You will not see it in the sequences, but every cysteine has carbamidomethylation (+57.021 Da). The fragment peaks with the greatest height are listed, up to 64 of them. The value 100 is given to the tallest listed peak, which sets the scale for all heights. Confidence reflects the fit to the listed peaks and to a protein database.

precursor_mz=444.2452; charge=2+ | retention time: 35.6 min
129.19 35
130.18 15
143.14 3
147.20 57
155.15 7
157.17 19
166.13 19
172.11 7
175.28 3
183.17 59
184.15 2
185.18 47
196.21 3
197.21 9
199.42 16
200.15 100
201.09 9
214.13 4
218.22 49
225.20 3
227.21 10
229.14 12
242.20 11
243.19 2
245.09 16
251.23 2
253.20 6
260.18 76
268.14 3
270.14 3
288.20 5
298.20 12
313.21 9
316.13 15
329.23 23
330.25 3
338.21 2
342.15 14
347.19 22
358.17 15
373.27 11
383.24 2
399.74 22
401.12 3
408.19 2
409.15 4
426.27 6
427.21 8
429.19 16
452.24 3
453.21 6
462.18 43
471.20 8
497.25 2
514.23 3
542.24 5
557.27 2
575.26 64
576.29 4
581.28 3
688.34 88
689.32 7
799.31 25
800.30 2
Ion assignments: 129.19 = y1-18; 147.20 = y1; 172.11 = a2; 183.17 = b2-17; 200.15 = b2; 218.22 = y2; 288.20 = y5^2; 313.21 = b3; 329.23 = y3-18; 347.19 = y3; 399.74 = y7-18^2; 408.19 = b4-18; 426.27 = b4; 462.18 = y4; 557.27 = y5-18; 575.26 = y5; 576.29 = y5 M+1; 688.34 = y6; 689.32 = y6 M+1
Ranked matches:
* AQILDEAK: 99%
PTMs: none
Calculated mass: 886.4760 Da
Precursor mass error: -0.2 ppm
Order not fixed by the main ion series: A1-Q2

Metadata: The biological material was derived from Salmonella phage SPN3US. The study asks whether mass spectrometry can characterise the proteome of the giant Salmonella phage SPN3US during liquid infection of Salmonella Typhimurium. Cultures were infected with phage or mock-infected with buffer and sampled at several time points after infection. Whole-cell proteins were separated by SDS-PAGE and each lane was cut into slices for LC-MS/MS. The sample: material: cells; medium: M9CA medium with glucose. Digestion: trypsin. MS used: Orbitrap Fusion Lumos. Expect fragment mass errors of up to 0.5 m/z.